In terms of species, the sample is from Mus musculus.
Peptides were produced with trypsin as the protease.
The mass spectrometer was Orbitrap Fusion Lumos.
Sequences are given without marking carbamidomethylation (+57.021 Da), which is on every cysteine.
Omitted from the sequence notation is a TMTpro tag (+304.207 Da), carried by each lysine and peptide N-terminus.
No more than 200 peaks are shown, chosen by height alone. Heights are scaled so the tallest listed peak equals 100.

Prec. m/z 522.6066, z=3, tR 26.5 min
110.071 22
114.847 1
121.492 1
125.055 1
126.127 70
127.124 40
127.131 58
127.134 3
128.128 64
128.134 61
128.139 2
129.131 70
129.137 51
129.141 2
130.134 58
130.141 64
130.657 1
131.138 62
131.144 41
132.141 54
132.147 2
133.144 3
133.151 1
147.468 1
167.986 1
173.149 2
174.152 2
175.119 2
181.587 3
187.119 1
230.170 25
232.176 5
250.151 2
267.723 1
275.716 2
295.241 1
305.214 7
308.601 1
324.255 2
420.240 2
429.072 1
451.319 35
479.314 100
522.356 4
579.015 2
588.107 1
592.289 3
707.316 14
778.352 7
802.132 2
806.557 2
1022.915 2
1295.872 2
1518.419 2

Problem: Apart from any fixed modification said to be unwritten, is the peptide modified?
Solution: Modifications to report: none.

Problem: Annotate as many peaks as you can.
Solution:
- H immonium, 110.071
- reporter, 126.127
- reporter, 127.124
- reporter, 127.131
- reporter, 127.134
- reporter, 128.128
- reporter, 128.134
- reporter, 128.139
- reporter, 129.131
- reporter, 129.137
- reporter, 129.141
- reporter, 130.134
- reporter, 130.141
- reporter, 131.138
- reporter, 131.144
- reporter, 132.141
- reporter, 132.147
- reporter, 133.144
- reporter, 133.151
- cleaved tag, 305.214
- b1, 420.240
- y1, 451.319
- b3, 592.289
- b4, 707.316
- b5, 778.352

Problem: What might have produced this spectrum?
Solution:
1) DGDDAHEAK: confident, 98%